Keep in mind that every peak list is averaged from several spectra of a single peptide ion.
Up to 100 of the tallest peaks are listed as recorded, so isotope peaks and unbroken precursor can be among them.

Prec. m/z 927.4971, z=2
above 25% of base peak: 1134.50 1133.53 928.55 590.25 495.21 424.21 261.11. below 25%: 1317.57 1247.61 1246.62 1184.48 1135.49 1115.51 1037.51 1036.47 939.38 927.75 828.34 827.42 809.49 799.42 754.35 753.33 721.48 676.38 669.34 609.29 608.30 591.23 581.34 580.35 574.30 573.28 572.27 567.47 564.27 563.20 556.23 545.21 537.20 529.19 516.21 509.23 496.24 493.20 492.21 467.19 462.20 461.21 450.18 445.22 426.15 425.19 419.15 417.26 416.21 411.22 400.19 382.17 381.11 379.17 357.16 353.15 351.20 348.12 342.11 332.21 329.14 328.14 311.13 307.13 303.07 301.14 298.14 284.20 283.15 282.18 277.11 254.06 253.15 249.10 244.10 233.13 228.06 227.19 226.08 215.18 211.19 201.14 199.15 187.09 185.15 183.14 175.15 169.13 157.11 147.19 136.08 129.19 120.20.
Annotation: y1 at 147.19, y2 at 307.13, y4 at 493.20, y5 at 590.25, y6 at 753.33, y8 at 939.38, y9 at 1036.47, y10 at 1133.53, y10++ at 567.47, y11 at 1246.62, y12 at 1317.57, b2 at 261.11, b3 at 424.21, b4 at 537.20, b5 at 608.30, b6 at 721.48, y5-H2O at 572.27, y10-H2O at 1115.51, a2 at 233.13, a4 at 509.23, a5 at 580.35, Imm-F at 120.20, Imm-Y at 136.08, b3 13C at 425.19, y5 13C at 591.23, b5 13C at 609.29, y6 13C at 754.35, y9 13C at 1037.51, y10 13C at 1134.50, y11 13C at 1247.61
Interpretation: LFYLALPPSVYPSVC(+57.02)K - secure
Modifications: carbamidomethylation on C15
Elemental formula: C90H136N18O22S
Theoretical neutral mass: 1852.9797 Da
Share of listed intensity explained: 45%

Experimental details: The sample comes from Zea mays. Fragmentation used: HCD. Fragment masses are of low resolution, good to about 0.5 m/z.